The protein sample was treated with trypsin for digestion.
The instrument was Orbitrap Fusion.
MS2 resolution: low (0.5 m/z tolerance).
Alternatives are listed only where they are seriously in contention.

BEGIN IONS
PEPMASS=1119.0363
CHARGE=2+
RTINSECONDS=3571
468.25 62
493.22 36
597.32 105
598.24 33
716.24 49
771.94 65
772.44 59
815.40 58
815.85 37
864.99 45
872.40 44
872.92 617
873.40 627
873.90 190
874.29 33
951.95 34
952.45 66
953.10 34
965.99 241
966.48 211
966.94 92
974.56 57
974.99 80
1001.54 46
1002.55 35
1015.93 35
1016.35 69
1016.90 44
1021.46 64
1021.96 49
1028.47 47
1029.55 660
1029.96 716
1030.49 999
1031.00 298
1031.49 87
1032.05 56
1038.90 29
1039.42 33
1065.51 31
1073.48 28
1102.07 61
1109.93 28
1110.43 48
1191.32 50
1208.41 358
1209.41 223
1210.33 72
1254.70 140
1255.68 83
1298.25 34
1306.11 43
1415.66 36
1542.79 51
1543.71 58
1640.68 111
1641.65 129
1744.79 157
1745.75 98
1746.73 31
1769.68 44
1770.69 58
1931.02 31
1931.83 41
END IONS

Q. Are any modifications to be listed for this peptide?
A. Yes. Present: a TMTpro tag on the N-terminus, a TMTpro tag on K3, carbamidomethylation on C6 and carbamidomethylation on C12.

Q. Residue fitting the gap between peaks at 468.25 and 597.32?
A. For a gap of 129.07, the match is glutamate (E), with residue mass 129.04.

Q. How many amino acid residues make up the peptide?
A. Its length is 12 residues.

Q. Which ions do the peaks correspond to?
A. 493.22: y3 | 1208.41: y9 | 1640.68: y10 | 1769.68: y11 | 468.25: b1 | 597.32: b2 | 1029.55: b3 | 1254.70: b5 | 1542.79: b7 | 815.40: b8^2+ | 1744.79: b9 | 873.40: b9^2+ | 1931.02: b10 | 965.99: b10^2+ | 1030.49: b11^2+ | 1191.32: y9-NH3 | 1001.54: a3 | 1109.93: parent-H2O^2+ | 598.24: b2 13C | 1209.41: y9 13C | 1255.68: b5 13C | 1543.71: b7 13C | 1641.65: y10 13C | 1745.75: b9 13C | 1770.69: y11 13C | 1931.83: b10 13C

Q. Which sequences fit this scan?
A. (+304.21)-YEK(+304.21)PQC(+57.02)QSDWQC(+57.02) [99%]

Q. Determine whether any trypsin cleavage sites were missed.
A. It has none.